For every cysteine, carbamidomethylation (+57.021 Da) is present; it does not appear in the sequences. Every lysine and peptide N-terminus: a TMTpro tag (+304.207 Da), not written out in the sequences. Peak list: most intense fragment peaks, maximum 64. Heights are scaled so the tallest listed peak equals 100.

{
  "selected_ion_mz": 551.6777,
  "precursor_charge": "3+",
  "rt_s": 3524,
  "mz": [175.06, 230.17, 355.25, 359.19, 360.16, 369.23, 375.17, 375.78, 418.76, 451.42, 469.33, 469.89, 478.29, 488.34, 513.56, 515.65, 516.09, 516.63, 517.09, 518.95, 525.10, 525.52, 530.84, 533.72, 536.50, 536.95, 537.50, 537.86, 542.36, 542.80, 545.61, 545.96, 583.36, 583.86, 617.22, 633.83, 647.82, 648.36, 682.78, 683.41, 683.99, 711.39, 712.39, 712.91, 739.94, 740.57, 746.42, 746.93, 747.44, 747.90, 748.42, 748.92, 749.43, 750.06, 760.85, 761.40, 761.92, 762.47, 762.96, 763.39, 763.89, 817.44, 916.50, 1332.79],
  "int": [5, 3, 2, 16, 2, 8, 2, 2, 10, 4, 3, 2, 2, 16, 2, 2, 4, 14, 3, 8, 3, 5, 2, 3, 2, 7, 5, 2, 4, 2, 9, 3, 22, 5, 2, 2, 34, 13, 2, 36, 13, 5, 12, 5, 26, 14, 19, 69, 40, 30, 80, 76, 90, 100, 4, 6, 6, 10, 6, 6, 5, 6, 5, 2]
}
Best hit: KVTVEEAIR, medium; else KVTVEEALR, very low
Observed mass: 1652.011 Da
Peaks accounted for for the first candidate: 175.06 -> y1, 359.19 -> y3, 360.16 -> y3 isotope, 369.23 -> b1^2, 418.76 -> b2^2, 469.33 -> b3^2, 488.34 -> y4, 518.95 -> b4^2, 545.61 -> parent-H2O^3, 583.36 -> b5^2, 617.22 -> y5, 647.82 -> b6^2, 683.41 -> b7^2, 739.94 -> b8^2, 817.44 -> y7, 916.50 -> y8

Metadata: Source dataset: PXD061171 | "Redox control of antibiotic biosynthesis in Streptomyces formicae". The biological material was derived from Streptomyces formicae. Conditions of this sample: material: whole-cell biomass; medium: SFM agar; time: 5 days growth. The proteins had been digested by trypsin. Mass spectrometer: Orbitrap Eclipse. Fragmentation method: CID. Fragment tolerance: 0.5 m/z.